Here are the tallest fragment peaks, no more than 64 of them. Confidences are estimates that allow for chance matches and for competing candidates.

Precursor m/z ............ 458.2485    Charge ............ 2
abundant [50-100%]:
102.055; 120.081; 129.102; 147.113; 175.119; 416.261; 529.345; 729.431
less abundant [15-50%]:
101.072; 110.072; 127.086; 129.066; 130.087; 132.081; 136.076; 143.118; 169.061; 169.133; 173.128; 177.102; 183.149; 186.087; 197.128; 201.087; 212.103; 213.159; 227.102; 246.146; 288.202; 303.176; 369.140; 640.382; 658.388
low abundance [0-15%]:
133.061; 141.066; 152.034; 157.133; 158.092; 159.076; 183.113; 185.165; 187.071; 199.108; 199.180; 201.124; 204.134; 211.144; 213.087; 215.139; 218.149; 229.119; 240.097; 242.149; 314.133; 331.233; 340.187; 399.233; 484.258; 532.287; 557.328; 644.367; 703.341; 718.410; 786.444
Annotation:
529.345	y4
416.261	y3
175.119	y1
729.431	y6
102.055	a1
169.061	b2-H2O
288.202	y2
658.388	y5
101.072	imm(Q)
640.382	y5-H2O
369.140	b4-H2O
187.071	b2
240.097	b3-H2O
399.233	y3-NH3
159.076	a2
158.092	y1-NH3
786.444	y7
Best candidate: EGAELQLR (prob. 99%)
Calculated mass: 914.4821 Da
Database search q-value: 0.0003
Protein match: Lysosomal alpha-glucosidase (Gaa, P70699)
Location: 896-903
Taxon: Mus musculus
Precursor neutral mass: 914.482 Da
Order not shown by the fragments: none

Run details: Derived from Mus musculus. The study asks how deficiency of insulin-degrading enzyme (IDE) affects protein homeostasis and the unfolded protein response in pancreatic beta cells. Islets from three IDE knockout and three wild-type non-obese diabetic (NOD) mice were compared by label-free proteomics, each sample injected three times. Sample details: strain: NOD; material: pancreatic islets. Digestion protease: trypsin. Spectrometer: timsTOF. Fragment peaks have been charge-reduced to 1+ wherever their charge could be determined.